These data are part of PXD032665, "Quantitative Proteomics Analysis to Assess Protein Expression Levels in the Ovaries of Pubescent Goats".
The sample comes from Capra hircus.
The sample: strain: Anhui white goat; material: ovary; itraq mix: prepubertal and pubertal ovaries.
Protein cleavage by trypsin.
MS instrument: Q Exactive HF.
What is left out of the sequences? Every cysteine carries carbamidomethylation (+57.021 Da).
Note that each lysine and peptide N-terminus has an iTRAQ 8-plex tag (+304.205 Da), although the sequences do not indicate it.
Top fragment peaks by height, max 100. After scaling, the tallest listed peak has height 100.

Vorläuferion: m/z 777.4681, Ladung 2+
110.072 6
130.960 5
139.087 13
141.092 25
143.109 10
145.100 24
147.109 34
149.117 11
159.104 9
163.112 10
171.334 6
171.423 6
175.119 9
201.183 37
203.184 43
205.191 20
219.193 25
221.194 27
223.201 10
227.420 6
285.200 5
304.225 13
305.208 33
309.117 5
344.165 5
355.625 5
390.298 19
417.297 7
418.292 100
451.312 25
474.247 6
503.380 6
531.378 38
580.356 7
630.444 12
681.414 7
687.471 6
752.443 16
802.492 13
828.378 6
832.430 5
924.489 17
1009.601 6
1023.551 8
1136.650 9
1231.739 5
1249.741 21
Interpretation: IIVGDATEK - 0.99
Modifications: only the fixed ones | Elemental formula: C55[13C]14H120N16[15N]2O21 | Mass error: -4.5 ppm | Stretches of unproven order: none
Peaks accounted for: 451.312 y1; 580.356 y2; 681.414 y3; 752.443 y4; 924.489 y6; 1023.551 y7; 1136.650 y8; 418.292 b1; 531.378 b2; 630.444 b3; 687.471 b4; 802.492 b5; 390.298 a1; 503.380 a2